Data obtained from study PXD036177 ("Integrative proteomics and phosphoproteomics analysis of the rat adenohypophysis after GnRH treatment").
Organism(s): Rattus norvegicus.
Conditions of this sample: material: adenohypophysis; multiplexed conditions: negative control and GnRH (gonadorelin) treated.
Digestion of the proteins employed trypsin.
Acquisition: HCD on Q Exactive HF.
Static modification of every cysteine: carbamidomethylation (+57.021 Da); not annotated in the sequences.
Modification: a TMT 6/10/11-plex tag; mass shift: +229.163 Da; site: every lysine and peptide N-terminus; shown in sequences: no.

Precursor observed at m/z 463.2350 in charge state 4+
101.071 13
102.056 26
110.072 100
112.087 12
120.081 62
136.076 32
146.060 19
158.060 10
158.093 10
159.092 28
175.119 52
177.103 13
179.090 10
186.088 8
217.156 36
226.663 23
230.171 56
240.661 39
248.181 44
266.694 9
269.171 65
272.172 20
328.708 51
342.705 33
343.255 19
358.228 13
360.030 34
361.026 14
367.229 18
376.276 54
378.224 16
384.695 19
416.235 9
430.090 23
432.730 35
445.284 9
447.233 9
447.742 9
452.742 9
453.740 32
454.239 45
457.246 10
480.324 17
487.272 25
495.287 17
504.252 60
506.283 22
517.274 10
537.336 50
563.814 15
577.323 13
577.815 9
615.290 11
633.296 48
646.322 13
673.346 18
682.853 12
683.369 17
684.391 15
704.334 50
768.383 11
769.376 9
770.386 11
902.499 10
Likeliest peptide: QEWESAGQQAPHPR
How sure: almost certain, 99%
Competing matches: none found
Mods: only the fixed ones
Elemental formula: C77[13C]4H121N24[15N]O25
Monoisotopic mass: 1848.9070 Da
Mass error: +2.1 ppm
Cleavages seen: 7 of 13
Protein match: Drebrin-like protein (Dbnl, Q9JHL4)
Protein positions: 253-266
Protein's organism: Rattus norvegicus
Ions assigned: 101.071 is Imm-Q, 102.056 is Imm-E, 110.072 is Imm-H, 112.087 is Imm-R-NH3, 158.093 is y1-NH3, 159.092 is Imm-W, 175.119 is y1, 230.171 is tag ion, 272.172 is y2, 358.228 is b1, 487.272 is b2, 506.283 is y4, 577.323 is y5, 673.346 is b3